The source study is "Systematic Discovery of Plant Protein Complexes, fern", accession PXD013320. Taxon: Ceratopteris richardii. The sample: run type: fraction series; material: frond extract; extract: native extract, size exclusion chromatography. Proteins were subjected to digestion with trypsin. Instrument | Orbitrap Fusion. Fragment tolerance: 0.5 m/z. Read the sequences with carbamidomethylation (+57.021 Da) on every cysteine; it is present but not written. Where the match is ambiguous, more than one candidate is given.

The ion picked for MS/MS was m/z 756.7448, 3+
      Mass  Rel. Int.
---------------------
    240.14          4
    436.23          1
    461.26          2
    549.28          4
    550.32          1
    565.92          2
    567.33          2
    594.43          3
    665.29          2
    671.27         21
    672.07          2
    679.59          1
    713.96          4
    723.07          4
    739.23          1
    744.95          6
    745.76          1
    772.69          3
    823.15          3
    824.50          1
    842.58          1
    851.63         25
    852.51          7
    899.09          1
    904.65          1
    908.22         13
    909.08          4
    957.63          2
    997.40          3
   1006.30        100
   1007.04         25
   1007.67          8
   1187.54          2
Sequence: EKPVIGTVSAVGPGTLGEDGTRK
Confidence in the match: 0.99
Competing matches: n/a
PTMs: none | Elemental formula: C97H166N28O34 | Mass error: +0.2 ppm | Protein: 20 kDa chaperonin, chloroplastic (KP509_13G021600, A0A8T2TDX6) | Location: 184-206 | Measured neutral mass: 2267.213 Da | Stretches of unproven order: E1-K2, S9-V11, P13-K23
Ion assignments:
* 240.14 = b2-H2O
* 565.92 = y11^2
* 594.43 = y12^2
* 671.27 = y21^3
* 723.07 = y15^2
* 744.95 = b16-H2O^2
* 772.69 = y16^2
* 823.15 = y17^2
* 824.50 = b8
* 851.63 = y18^2
* 908.22 = y19^2
* 957.63 = y20^2
* 1006.30 = y21^2
* 1187.54 = y12